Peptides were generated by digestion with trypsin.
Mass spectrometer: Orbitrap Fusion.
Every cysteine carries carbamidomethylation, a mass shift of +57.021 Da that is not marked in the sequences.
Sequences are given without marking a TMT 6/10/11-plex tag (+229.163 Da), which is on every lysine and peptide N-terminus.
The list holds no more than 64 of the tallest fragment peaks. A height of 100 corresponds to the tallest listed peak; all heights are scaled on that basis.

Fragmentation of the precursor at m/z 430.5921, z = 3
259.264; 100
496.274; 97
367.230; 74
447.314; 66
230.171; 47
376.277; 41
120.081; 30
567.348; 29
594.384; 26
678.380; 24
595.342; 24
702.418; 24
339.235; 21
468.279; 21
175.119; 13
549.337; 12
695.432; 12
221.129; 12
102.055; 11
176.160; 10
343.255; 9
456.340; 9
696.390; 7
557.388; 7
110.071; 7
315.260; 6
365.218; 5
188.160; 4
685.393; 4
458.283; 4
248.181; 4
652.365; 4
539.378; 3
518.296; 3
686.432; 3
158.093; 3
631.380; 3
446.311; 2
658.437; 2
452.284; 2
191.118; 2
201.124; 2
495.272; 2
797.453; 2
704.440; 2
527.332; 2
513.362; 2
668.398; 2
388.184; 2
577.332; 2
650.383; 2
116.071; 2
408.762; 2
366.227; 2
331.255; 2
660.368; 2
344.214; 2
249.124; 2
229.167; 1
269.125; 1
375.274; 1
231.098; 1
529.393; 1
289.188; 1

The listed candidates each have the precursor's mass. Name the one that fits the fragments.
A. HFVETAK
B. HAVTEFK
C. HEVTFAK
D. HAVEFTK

C.

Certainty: 99%
Peak labels:
ion	m/z
y1	376.277
y2	447.314
y3	594.384
y4	695.432
b1	367.230
b2	496.274
b3	595.342
b4	696.390
b3-H2O	577.332
b4-H2O	678.380
a1	339.235
a2	468.279
a3	567.348
a4	668.398
internal VT	201.124
internal TF-CO	221.129
internal TF	249.124
imm E	102.055
imm H	110.071
imm F	120.081
cleaved tag	230.171